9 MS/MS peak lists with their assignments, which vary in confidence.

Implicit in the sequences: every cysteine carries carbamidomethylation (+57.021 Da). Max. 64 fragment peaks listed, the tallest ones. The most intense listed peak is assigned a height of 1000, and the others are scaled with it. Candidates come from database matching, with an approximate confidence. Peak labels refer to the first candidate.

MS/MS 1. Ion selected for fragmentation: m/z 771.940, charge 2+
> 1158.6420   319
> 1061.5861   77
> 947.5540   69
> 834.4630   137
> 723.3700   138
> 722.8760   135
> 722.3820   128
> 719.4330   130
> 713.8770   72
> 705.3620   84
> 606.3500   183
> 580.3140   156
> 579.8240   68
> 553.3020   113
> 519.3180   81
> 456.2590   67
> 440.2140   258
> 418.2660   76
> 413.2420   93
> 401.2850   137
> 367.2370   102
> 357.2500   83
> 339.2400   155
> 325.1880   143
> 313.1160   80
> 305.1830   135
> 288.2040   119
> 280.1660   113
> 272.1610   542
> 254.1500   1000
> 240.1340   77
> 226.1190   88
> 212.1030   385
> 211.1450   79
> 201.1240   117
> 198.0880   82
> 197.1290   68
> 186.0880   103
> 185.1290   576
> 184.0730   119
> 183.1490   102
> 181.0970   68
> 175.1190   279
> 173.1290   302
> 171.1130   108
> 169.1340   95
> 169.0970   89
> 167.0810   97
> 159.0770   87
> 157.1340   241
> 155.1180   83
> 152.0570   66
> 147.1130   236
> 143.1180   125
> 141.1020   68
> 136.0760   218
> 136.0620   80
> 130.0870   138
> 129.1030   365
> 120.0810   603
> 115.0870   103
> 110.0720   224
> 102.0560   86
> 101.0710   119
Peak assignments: 147.1130 [y1] | 305.1830 [y3] | 418.2660 [y4] | 519.3180 [y5] | 606.3500 [y6] | 719.4330 [y7] | 834.4630 [y8] | 947.5540 [y9] | 1061.5861 [y10] | 1158.6420 [y11] | 579.8240 [y11(2+)] | 185.1290 [b2] | 272.1610 [b3] | 129.1030 [y1-H2O] | 130.0870 [y1-NH3] | 254.1500 [b3-H2O] | 367.2370 [b4-H2O] | 157.1340 [a2] | 325.1880 [internal IPN] | 440.2140 [internal PNID] | 553.3020 [internal PNIDI]
Best hit: IASIPNIDISTIGTK, firm
Theoretical neutral mass: 1541.8665 Da | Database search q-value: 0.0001 | Observed mass: 1541.865 Da

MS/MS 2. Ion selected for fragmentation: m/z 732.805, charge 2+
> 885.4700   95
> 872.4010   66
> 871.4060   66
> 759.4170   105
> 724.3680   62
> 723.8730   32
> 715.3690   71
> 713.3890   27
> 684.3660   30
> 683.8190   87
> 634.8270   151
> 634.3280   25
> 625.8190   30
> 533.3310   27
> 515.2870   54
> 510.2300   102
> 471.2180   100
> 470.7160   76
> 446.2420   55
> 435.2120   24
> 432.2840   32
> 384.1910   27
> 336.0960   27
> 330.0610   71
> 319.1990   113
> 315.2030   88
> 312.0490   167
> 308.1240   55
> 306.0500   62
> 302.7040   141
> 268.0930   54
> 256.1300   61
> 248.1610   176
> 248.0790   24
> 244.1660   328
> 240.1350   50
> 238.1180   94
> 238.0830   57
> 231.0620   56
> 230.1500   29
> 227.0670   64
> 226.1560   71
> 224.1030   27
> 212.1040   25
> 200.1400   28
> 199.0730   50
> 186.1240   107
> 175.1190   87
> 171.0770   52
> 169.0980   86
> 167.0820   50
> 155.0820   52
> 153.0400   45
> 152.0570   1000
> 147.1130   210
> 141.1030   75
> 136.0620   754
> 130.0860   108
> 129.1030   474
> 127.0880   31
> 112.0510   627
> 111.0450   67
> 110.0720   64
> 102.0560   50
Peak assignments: 147.1130 [y1] | 248.1610 [y2] | 319.1990 [y3] | 432.2840 [y4] | 533.3310 [y5] | 129.1030 [y1-H2O] | 130.0860 [y1-NH3] | 230.1500 [y2-H2O] | 885.4700 [y9-H3PO4] | 199.0730 [b2-H3PO4] | 384.1910 [b4-H3PO4] | 683.8190 [precursor-H3PO4(2+)] | 102.0560 [imm. E]
Best hit: (ac)-S(ph)SGKGS(ph)PETLATK, fair; else (ac)-SS(ph)GKGS(ph)PETLATK, speculative
Observed mass: 1463.595 Da

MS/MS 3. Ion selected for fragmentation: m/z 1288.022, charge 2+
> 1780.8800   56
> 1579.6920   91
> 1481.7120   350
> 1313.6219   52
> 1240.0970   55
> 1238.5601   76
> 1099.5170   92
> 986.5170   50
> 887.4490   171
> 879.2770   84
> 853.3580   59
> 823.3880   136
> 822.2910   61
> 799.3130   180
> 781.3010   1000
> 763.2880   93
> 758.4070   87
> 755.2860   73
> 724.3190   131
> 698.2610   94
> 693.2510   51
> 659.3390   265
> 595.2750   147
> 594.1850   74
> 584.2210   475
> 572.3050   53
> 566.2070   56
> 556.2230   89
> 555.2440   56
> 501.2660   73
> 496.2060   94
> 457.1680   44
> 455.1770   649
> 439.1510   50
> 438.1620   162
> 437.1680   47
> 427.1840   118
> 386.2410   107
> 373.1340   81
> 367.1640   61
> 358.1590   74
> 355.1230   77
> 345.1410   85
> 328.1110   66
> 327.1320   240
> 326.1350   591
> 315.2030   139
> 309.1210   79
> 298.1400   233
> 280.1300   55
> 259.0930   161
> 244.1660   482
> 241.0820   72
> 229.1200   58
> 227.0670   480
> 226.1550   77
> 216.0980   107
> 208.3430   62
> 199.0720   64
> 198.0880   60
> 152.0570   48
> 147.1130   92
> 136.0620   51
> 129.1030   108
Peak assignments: 147.1130 [y1] | 244.1660 [y2] | 315.2030 [y3] | 386.2410 [y4] | 501.2660 [y5] | 572.3050 [y6] | 659.3390 [y7] | 758.4070 [y8] | 887.4490 [y9] | 986.5170 [y10] | 1579.6920 [y15] | 129.1030 [y1-H2O] | 226.1550 [y2-H2O] | 1313.6219 [y13-H3PO4] | 1481.7120 [y15-H3PO4] | 227.0670 [b2-H3PO4] | 326.1350 [b3-H3PO4] | 455.1770 [b4-H3PO4] | 584.2210 [b5-H3PO4] | 698.2610 [b6-H3PO4] | 799.3130 [b7-H3PO4] | 879.2770 [b7-H2O] | 198.0880 [internal NT-H2O] | 216.0980 [internal NT] | 229.1200 [internal VE] | 241.0820 [internal EE-H2O] | 259.0930 [internal EE] | 327.1320 [internal ENT-H2O] | 345.1410 [internal ENT] | 355.1230 [internal EEN-H2O] | 358.1590 [internal VEE] | 373.1340 [internal EEN] | 594.1850 [internal PAS(ph)EE] | 693.2510 [internal PAS(ph)EEV]
Best hit: (ac)-S(ph)DVEENTVPAS(ph)EEVEVSADAAPK, firm
Theoretical neutral mass: 2574.0299 Da | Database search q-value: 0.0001 | Observed mass: 2574.029 Da

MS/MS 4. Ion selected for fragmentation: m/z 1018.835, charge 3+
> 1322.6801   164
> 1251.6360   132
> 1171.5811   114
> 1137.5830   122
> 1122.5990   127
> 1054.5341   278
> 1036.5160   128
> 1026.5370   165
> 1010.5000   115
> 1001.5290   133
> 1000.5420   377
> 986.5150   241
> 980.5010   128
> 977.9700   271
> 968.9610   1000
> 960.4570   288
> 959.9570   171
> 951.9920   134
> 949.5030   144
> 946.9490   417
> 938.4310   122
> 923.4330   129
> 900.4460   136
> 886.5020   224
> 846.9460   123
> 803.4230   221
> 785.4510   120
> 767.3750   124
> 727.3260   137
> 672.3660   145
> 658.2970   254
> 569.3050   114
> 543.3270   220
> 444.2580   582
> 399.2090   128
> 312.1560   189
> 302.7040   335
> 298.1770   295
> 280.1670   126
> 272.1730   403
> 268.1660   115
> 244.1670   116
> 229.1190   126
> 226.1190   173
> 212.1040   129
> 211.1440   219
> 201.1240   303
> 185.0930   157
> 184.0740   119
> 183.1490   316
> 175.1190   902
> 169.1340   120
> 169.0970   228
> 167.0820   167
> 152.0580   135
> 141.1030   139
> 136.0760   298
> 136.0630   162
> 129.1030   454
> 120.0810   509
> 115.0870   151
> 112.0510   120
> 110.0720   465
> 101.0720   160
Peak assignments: 175.1190 [y1] | 444.2580 [y4] | 543.3270 [y5] | 672.3660 [y6] | 785.4510 [y7] | 886.5020 [y8] | 1000.5420 [y9] | 1137.5830 [y10] | 569.3050 [y10(2+)] | 1251.6360 [y11] | 1322.6801 [y12] | 803.4230 [y15(2+)] | 846.9460 [y16(2+)] | 951.9920 [y18(2+)] | 658.2970 [b6] | 1054.5341 [b10-H3PO4] | 268.1660 [internal VPA] | 280.1670 [internal PLS-H2O] | 298.1770 [internal PLS] | 101.0720 [imm. Q] | 110.0720 [imm. H]
Best hit: GNSRQDS(ph)LTIPLSPSVANHNTIEVPATR, tentative; else GNSRQDSLT(ph)IPLSPSVANHNTIEVPATR, tentative; else GNS(ph)RQDSLTIPLSPSVANHNTIEVPATR, speculative
Observed mass: 3053.483 Da

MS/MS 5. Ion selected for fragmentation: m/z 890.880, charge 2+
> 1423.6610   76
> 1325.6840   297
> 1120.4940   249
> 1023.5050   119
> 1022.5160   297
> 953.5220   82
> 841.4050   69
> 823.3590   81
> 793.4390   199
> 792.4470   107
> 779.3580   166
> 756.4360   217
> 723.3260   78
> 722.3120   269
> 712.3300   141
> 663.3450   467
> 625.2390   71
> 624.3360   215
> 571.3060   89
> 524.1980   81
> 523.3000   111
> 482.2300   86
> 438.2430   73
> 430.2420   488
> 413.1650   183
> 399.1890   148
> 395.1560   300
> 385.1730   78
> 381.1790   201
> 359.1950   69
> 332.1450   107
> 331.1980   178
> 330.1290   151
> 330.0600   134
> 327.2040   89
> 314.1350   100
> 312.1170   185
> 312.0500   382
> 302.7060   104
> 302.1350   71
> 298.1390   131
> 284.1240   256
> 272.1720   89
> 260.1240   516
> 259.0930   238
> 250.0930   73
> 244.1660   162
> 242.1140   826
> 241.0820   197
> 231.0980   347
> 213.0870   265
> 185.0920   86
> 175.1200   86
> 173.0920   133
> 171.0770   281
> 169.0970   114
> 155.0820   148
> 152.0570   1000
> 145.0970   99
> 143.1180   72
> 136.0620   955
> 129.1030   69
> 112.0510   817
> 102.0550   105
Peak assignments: 244.1660 [y2] | 722.3120 [y6] | 823.3590 [y7] | 1120.4940 [y10] | 259.0930 [b2] | 330.1290 [b3] | 129.1030 [y1-H2O] | 327.2040 [y3-H3PO4] | 624.3360 [y6-H3PO4] | 1022.5160 [y10-H3PO4] | 241.0820 [b2-H2O] | 312.1170 [b3-H2O] | 413.1650 [b4-H2O] | 102.0550 [a1] | 231.0980 [a2] | 302.1350 [a3] | 298.1390 [internal PAE] | 314.1350 [internal TET-H2O] | 332.1450 [internal TET] | 399.1890 [internal ETPA]
Best hit: EEATETPAETPAET(ph)PK, good
Theoretical neutral mass: 1779.7452 Da | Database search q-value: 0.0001 | Observed mass: 1779.745 Da

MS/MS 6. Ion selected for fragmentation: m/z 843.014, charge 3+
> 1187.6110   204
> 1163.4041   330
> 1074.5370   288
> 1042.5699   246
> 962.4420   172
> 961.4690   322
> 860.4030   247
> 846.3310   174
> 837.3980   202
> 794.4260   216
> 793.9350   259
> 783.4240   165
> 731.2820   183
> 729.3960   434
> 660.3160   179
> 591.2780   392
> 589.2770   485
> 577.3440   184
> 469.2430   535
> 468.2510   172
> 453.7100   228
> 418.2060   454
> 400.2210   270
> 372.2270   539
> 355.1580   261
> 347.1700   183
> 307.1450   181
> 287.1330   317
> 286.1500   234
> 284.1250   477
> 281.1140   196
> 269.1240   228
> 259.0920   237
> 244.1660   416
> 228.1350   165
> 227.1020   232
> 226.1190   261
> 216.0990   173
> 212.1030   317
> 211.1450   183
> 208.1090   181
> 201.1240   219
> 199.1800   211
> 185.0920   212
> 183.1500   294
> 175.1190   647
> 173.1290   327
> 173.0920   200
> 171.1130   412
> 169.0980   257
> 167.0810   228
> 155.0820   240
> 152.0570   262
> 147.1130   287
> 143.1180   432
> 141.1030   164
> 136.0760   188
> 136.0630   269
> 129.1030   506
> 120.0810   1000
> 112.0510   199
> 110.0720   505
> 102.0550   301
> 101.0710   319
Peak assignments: 175.1190 [y1] | 347.1700 [y3] | 418.2060 [y4] | 171.1130 [b2] | 731.2820 [y7-H3PO4] | 846.3310 [y8-H3PO4] | 1163.4041 [y11-H3PO4] | 143.1180 [a2] | 102.0550 [imm. E]
Best hit: AVEEGSLPADALLSDDDES(ph)DAGDR, fair; else AVEEGSLPADALLS(ph)DDDESDAGDR, speculative
Observed mass: 2526.020 Da

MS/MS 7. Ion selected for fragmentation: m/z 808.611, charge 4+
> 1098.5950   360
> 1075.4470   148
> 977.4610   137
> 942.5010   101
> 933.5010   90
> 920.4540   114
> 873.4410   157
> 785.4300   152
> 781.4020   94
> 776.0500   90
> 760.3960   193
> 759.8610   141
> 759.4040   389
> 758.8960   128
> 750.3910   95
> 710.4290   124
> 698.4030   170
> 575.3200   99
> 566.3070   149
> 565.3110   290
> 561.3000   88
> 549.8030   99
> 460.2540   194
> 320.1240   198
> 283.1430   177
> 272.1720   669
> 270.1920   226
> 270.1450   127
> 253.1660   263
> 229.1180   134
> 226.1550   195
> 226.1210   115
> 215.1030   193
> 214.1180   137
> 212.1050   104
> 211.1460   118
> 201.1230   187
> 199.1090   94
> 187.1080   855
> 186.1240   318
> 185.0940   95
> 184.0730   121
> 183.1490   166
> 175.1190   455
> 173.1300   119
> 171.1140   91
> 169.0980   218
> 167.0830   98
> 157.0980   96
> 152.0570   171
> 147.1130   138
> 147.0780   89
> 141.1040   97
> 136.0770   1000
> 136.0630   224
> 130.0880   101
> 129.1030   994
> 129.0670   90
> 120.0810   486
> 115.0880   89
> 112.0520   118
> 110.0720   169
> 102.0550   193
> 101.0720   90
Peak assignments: 175.1190 [y1] | 460.2540 [y4] | 561.3000 [y5] | 759.4040 [y7] | 873.4410 [y8] | 1098.5950 [y10] | 549.8030 [y10(2+)] | 270.1920 [b2] | 1075.4470 [b9] | 253.1660 [b2-NH3] | 565.3110 [b5-H3PO4] | 977.4610 [b9-H3PO4] | 102.0550 [imm. E]
Best hit: IRPDT(ph)PEADVEADDEADDVPKNPTTPSTR, good
Theoretical neutral mass: 3230.4252 Da | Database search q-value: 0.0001 | Observed mass: 3230.415 Da

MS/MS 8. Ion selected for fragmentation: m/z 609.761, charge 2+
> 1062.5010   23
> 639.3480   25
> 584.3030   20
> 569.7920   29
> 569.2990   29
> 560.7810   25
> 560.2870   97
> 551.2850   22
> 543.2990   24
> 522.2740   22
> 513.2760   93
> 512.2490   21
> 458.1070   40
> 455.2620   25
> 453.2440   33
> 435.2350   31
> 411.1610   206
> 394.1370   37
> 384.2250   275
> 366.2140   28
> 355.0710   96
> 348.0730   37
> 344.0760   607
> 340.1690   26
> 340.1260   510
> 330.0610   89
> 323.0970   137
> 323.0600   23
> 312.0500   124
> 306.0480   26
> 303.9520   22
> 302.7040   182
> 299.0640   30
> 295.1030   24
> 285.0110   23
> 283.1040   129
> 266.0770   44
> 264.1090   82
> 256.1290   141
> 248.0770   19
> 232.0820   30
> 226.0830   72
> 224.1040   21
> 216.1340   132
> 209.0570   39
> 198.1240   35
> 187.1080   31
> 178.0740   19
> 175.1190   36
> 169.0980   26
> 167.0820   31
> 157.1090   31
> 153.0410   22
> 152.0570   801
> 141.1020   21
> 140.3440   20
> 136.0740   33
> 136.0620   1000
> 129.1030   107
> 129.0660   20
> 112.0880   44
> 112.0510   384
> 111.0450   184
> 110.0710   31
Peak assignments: 187.1080 [y2] | 226.0830 [b2] | 283.1040 [b3] | 340.1260 [b4] | 411.1610 [b5] | 169.0980 [y2-H2O] | 256.1290 [y3-H3PO4] | 384.2250 [y4-H3PO4] | 639.3480 [y7-H3PO4] | 209.0570 [b2-NH3] | 266.0770 [b3-NH3] | 323.0970 [b4-NH3] | 394.1370 [b5-NH3]
Best hit: (pyro)-QNGGAAPASKS(ph)PA, firm
Theoretical neutral mass: 1217.5078 Da | Observed mass: 1217.507 Da

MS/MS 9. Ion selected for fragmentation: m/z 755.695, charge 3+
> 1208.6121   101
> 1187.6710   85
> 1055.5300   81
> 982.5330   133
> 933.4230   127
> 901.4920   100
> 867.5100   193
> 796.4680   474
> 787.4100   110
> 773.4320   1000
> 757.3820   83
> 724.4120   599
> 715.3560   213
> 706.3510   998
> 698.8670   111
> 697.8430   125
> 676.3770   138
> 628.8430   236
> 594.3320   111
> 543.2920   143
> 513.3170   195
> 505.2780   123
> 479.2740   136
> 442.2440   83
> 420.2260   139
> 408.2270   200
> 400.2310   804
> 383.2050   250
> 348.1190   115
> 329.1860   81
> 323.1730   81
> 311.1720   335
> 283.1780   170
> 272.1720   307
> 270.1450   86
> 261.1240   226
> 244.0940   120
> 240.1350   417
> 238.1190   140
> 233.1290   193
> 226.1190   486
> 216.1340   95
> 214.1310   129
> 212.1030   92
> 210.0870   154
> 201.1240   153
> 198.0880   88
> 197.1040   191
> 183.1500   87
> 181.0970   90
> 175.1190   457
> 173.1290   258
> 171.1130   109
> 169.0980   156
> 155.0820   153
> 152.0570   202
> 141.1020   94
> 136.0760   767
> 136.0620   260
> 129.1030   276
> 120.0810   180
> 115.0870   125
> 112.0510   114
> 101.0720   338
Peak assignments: 175.1190 [y1] | 400.2310 [y3] | 513.3170 [y4] | 676.3770 [y5] | 773.4320 [y6] | 901.4920 [y7] | 1208.6121 [y10] | 171.1130 [b2] | 383.2050 [y3-NH3] | 240.1350 [b3-H3PO4] | 311.1720 [b4-H3PO4] | 408.2270 [b5-H3PO4] | 505.2780 [b6-H3PO4] | 323.1730 [internal PPQ] | 420.2260 [internal PPPQ] | 101.0720 [imm. Q] | 136.0760 [imm. Y]
Best hit: LGS(ph)APPPQTQSGYQPYIPQR, tentative; else LGSAPPPQT(ph)QSGYQPYIPQR, tentative; else LGSAPPPQTQS(ph)GYQPYIPQR, speculative
Observed mass: 2264.063 Da

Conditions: Sampled organism(s): Neurospora crassa. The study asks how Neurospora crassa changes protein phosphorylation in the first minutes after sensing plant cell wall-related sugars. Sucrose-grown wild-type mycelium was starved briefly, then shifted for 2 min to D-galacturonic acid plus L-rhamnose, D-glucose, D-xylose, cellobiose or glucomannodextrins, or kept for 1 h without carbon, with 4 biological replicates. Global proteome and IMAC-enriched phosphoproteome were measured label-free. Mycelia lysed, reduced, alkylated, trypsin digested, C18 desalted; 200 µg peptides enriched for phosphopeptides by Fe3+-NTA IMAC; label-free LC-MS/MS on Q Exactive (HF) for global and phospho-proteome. Cleavage enzyme: trypsin.